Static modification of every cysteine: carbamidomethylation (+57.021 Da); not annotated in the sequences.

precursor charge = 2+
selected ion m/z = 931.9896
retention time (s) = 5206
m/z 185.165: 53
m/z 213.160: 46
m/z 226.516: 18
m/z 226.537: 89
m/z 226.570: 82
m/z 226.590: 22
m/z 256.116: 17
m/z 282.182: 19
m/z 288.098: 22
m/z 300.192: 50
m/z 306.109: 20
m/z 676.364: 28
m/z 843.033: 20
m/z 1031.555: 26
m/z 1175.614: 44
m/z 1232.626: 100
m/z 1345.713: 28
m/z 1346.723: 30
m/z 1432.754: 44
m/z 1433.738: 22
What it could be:
* IVSMSLGGSGAQVLMDAVK (90%)
Modifications: none; Mass error: +0.3 ppm; Matched intensity: 63%; Order not shown by the fragments: I1-V2, G8-S9, G10-V13, L14-K19
Peak identities:
| m/z | ion |
|---|---|
| 185.165 | a2 |
| 213.160 | b2 |
| 282.182 | b3-H2O |
| 300.192 | b3 |
| 306.109 | SMS internal |
| 676.364 | y6 |
| 1031.555 | y10 |
| 1175.614 | y12 |
| 1232.626 | y13 |
| 1345.713 | y14 |
| 1346.723 | y14 isotope |
| 1432.754 | y15 |

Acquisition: Sample conditions: organism: Fervidobacterium sp; strain: DSM 21710; genome: CP126500. The protease used was trypsin. These spectra were measured on Orbitrap Exploris 480.